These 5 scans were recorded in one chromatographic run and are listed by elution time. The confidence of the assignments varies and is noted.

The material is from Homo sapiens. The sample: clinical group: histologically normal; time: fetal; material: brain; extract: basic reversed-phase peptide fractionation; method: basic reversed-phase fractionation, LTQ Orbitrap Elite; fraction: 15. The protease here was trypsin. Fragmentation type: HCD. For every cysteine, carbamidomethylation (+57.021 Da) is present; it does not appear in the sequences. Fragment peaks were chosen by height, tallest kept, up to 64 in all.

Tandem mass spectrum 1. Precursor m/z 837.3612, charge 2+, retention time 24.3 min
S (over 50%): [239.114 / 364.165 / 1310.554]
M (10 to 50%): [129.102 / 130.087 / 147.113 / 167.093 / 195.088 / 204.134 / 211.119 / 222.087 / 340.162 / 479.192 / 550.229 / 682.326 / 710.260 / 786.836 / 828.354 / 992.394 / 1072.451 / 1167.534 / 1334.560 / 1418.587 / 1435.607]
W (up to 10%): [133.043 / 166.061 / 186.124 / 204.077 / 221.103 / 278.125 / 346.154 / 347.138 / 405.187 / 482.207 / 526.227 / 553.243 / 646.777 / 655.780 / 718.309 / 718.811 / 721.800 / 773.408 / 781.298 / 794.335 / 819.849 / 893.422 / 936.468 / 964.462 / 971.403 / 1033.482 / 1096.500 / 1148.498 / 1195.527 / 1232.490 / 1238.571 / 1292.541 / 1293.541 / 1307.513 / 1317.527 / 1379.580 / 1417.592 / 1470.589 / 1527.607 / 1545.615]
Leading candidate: THTGERPNACADCGK [99%]
Monoisotopic mass: 1672.7046 Da; Share of listed intensity explained: 81%; Bonds covered: 12 of 14; Protein: Zinc finger protein 787 (ZNF787, Q6DD87); Residues the ladder does not order: G4-E5, P7-N8
What each peak is: y1 = 147.11; y2 = 204.13; y3 = 364.17; y4 = 479.19; y5 = 550.23; y6 = 710.26; y7 = 781.30; y9 = 992.39; y10 = 1148.50; y12 = 1334.56; y13 = 1435.61; y13²⁺ = 718.31; y14²⁺ = 786.84; b2 = 239.11; b3 = 340.16; b5 = 526.23; b6 = 682.33; b8 = 893.42; b9 = 964.46; b11 = 1195.53; b12 = 1310.55; b12²⁺ = 655.78; b13 = 1470.59; b14 = 1527.61; y1-H2O = 129.10; y1-NH3 = 130.09; y2-H2O = 186.12; y3-H2O = 346.15; y3-NH3 = 347.14; y12-NH3 = 1317.53; y13-H2O = 1417.59; y13-NH3 = 1418.59; b2-H2O = 221.10; b12-H2O = 1292.54; b12-NH3 = 1293.54; b12-H2O²⁺ = 646.78; a2 = 211.12; a9 = 936.47; a11 = 1167.53; precursor-H2O²⁺ = 828.35; imm. C(cam) = 133.04; y13²⁺ iso1 = 718.81

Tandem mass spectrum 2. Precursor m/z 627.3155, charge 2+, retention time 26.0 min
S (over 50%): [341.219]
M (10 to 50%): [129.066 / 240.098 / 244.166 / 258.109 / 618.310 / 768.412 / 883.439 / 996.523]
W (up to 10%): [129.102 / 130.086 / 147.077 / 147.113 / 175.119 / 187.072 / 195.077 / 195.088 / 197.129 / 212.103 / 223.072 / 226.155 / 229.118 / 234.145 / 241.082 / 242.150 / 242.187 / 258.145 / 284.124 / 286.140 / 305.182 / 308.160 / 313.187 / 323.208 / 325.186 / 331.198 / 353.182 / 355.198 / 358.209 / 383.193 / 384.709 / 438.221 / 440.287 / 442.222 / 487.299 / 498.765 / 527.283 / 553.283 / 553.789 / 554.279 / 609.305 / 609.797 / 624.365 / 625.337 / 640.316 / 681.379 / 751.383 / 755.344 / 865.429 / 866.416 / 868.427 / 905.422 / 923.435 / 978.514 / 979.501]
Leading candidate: EQLDSGHRPSK [99%]
Monoisotopic mass: 1252.6160 Da; Share of listed intensity explained: 47%; Bonds covered: 8 of 10; Protein: Reticulophagy regulator 1 (RETREG1, Q9H6L5); Residues the ladder does not order: E1-Q2, G6-H7
What each peak is: y1 = 147.11; y2 = 234.15; y3 = 331.20; y4 = 487.30; y6 = 681.38; y7 = 768.41; y7²⁺ = 384.71; y8 = 883.44; y8²⁺ = 442.22; y9 = 996.52; y9²⁺ = 498.77; b2 = 258.11; b8 = 923.44; y1-H2O = 129.10; y1-NH3 = 130.09; y3-H2O = 313.19; y7-NH3 = 751.38; y8-H2O = 865.43; y8-NH3 = 866.42; y9-H2O = 978.51; y9-NH3 = 979.50; y10-H2O²⁺ = 553.79; y10-NH3²⁺ = 554.28; b2-H2O = 240.10; b2-NH3 = 241.08; b3-H2O = 353.18; b8-H2O = 905.42; precursor-H2O²⁺ = 618.31; int GH = 195.09; int LD = 229.12; int QL = 242.15; int SGHR = 438.22

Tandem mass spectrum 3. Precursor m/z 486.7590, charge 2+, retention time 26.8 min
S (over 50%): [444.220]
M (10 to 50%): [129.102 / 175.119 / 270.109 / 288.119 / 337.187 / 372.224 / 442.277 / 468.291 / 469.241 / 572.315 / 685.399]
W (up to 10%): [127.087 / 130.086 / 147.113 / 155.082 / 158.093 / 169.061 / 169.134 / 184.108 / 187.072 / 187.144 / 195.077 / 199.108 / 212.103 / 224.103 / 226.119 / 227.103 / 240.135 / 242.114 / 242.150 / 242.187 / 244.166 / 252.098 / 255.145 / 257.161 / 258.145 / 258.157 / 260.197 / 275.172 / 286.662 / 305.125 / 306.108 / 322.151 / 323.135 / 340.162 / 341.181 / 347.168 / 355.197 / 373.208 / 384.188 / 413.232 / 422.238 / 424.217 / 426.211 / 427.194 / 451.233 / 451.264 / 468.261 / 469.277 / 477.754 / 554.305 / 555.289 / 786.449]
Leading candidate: EGTIKPGDR [99%]
Monoisotopic mass: 971.5036 Da; Share of listed intensity explained: 53%; Bonds covered: 7 of 8; Protein: Glutamate receptor-interacting protein 1 (GRIP1, Q9Y3R0); Residues the ladder does not order: G7-D8
What each peak is: y1 = 175.12; y3 = 347.17; y4 = 444.22; y5 = 572.32; y5²⁺ = 286.66; y6 = 685.40; y7 = 786.45; y8²⁺ = 422.24; b2 = 187.07; b3 = 288.12; y1-NH3 = 158.09; y4-H2O = 426.21; y4-NH3 = 427.19; y5-H2O = 554.31; y5-NH3 = 555.29; y8-H2O²⁺ = 413.23; b2-H2O = 169.06; b3-H2O = 270.11; precursor-H2O²⁺ = 477.75; int PG-CO = 127.09; int PG = 155.08; int IK = 242.19

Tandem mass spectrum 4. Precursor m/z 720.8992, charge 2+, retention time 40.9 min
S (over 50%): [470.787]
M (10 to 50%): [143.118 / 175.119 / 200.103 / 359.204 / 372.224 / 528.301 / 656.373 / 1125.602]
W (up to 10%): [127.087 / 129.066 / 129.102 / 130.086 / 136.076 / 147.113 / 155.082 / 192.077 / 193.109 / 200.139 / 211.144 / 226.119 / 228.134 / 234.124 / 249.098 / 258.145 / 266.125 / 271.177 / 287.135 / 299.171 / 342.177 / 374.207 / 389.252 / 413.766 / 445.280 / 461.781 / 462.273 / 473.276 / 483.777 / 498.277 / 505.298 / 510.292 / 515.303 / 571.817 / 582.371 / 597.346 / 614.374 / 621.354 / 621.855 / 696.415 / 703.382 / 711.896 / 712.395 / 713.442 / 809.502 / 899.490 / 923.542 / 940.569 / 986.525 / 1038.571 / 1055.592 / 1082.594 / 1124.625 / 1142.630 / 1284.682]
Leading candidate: GAAVSN(+0.98)NIVVRPSR [99%]
Monoisotopic mass: 1439.7845 Da; Share of listed intensity explained: 66%; Bonds covered: 11 of 13; Protein: Neuronal cell adhesion molecule (NRCAM, Q92823); Residues the ladder does not order: G1-A2, P12-S13
What each peak is: y1 = 175.12; y3 = 359.20; y4 = 515.30; y5 = 614.37; y6 = 713.44; y7²⁺ = 413.77; y8 = 940.57; y8²⁺ = 470.79; y9 = 1055.59; y9²⁺ = 528.30; y10 = 1142.63; y10²⁺ = 571.82; y11²⁺ = 621.35; b2 = 129.07; b3 = 200.10; b4 = 299.17; b11 = 1082.59; y3-NH3 = 342.18; y4-NH3 = 498.28; y5-NH3 = 597.35; y6-NH3 = 696.42; y7-NH3 = 809.50; y8-NH3 = 923.54; y8-H2O²⁺ = 461.78; y8-NH3²⁺ = 462.27; y9-NH3 = 1038.57; y10-H2O = 1124.63; y10-NH3 = 1125.60; a4 = 271.18; precursor-H2O²⁺ = 711.90; int NI-CO = 200.14; int NI = 228.13; int AVS = 258.15; y11²⁺ iso1 = 621.86; precursor-H2O²⁺ iso1 = 712.40

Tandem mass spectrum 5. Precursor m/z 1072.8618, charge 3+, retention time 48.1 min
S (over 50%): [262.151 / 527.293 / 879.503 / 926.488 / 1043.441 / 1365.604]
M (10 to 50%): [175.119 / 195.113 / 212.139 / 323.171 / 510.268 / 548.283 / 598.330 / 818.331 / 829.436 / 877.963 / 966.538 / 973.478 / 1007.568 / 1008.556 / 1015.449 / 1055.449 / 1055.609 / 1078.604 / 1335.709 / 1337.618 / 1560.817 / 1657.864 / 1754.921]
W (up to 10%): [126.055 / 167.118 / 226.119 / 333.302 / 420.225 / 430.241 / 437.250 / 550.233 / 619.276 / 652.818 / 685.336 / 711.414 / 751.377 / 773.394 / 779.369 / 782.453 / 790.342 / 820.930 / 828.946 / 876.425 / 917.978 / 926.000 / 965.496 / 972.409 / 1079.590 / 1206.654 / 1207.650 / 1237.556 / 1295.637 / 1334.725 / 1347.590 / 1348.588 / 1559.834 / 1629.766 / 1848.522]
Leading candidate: YSEATEHPGAPPQPPPPQQ(+0.98)QAQPALAPPSAR [35%]; alternatively YSEATEHPGAPPQPPPPQ(+0.98)QQAQPALAPPSAR [30%]; alternatively YSEATEHPGAPPQPPPPQQQ(+0.98)AQPALAPPSAR [25%]
The fragments leave the site open.
Protein: Microtubule-associated protein 6 (MAP6, Q96JE9)
What each peak is (top candidate): y1 = 175.12; y4 = 430.24; y5 = 527.29; y6 = 598.33; y7 = 711.41; y8 = 782.45; y9 = 879.50; y10 = 1007.57; y11 = 1078.60; y12 = 1206.65; y13 = 1335.71; y15 = 1560.82; y16 = 1657.86; y16²⁺ = 829.44; y17 = 1754.92; y17²⁺ = 877.96; y18²⁺ = 926.49; b7 = 818.33; b9 = 972.41; b10 = 1043.44; b12 = 1237.56; b12²⁺ = 619.28; b13 = 1365.60; y5-NH3 = 510.27; y16-NH3²⁺ = 820.93; y18-NH3²⁺ = 917.98; b13-H2O = 1347.59; b13-NH3 = 1348.59; a7 = 790.34; a10 = 1015.45; a13 = 1337.62; int PP-CO = 167.12; int PP = 195.11; int PQ = 226.12; int PPQ = 323.17; int PPQP = 420.23; int PGAPPQ = 548.28; y12 iso1 = 1207.65